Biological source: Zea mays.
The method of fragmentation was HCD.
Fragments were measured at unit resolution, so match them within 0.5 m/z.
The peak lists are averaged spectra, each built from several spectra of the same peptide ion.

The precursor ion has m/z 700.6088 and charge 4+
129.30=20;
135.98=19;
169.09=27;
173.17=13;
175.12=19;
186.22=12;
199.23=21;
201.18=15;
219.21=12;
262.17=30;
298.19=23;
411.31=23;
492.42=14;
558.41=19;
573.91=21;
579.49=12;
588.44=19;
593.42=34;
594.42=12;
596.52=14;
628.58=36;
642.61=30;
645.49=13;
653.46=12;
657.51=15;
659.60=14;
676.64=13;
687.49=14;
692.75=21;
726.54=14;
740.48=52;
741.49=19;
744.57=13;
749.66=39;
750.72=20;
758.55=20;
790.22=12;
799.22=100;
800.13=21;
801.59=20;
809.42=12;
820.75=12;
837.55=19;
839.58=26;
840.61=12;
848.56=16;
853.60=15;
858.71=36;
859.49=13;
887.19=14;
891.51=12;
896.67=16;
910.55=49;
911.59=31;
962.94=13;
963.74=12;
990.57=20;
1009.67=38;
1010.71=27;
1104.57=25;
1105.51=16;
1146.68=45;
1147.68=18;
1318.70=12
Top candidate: VPAELFSMDNVVLTHHVAVFTTESR
Match confidence: confident
Mods: none
Elemental formula: C125H195N33O38S
Backbone bonds with an ion: 15 of 24
Residues the ladder does not order: V1-F6, L13-H15, T21-E23
Annotated peaks: y1 (175.12), y2 (262.17), y4 or b5-H2O (492.42), y10++ (573.91), y5 (593.42), y5 M+1 (594.42), y11++ or y17+++ (642.61), b6 (657.51), b7-H2O (726.54), y6 (740.48), y6 M+1 (741.49), b7 (744.57), y13++ (749.66), y14-H2O++ (790.22), y14++ (799.22), y7 (839.58), y7 M+1 (840.61), y15++ (848.56), b16-H2O++ (887.19), y8 (910.55), y8 M+1 (911.59), y17++ (962.94), b9 (990.57), y9 (1009.67), y9 M+1 (1010.71), b10 (1104.57), b10 M+1 (1105.51), y10 (1146.68), y10 M+1 (1147.68)